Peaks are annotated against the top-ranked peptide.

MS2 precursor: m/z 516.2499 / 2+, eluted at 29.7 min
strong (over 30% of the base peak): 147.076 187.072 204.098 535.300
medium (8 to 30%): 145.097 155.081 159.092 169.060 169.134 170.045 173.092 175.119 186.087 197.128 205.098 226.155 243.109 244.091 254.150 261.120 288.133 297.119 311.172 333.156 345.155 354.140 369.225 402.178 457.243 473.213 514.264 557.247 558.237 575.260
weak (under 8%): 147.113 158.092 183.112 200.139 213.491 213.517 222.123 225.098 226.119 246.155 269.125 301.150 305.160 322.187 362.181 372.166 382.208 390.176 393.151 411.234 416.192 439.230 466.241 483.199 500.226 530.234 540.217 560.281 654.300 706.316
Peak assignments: y1 147.076 | y2 204.098 | y2-NH3 187.072 | y3 261.120 | int(PV-CO) 169.134 | y2-H2O 186.087 | b7-H2O 557.247 | y3-H2O 243.109 | int(GP) 155.081 | int(GPV) 254.150 | y5 457.243 | y6 514.264 | b2 205.098 | b7 575.260 | int(GPVG) 311.172 | b7-NH3 558.237 | int(PV) 197.128 | y3-NH3 244.091 | b3 333.156 | b4 390.176 | b6-H2O 500.226 | b4-H2O 372.166 | a3 305.160 | int(AGP) 226.119 | a4 362.181 | b8-H2O 654.300
Putative peptide: FGQGGAGPVGGQ, probability 99%
PTMs: none; Molecular formula: C44H66N14O15; Monoisotopic mass: 1030.4832 Da; Precursor mass error: +2.0 ppm; Matched intensity: 56%; Bonds covered: 8 of 11; Organism: Homo sapiens; Termini: one end was not made by the enzyme

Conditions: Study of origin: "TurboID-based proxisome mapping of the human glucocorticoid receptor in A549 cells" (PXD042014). The sample was sourced from Homo sapiens. Sample conditions: strain: A549; material: cells; extract: streptavidin pull-down of biotinylated proteins. Enzymatic digestion was performed using trypsin. Mass spectrometer: Q Exactive HF. Fragmentation method: HCD.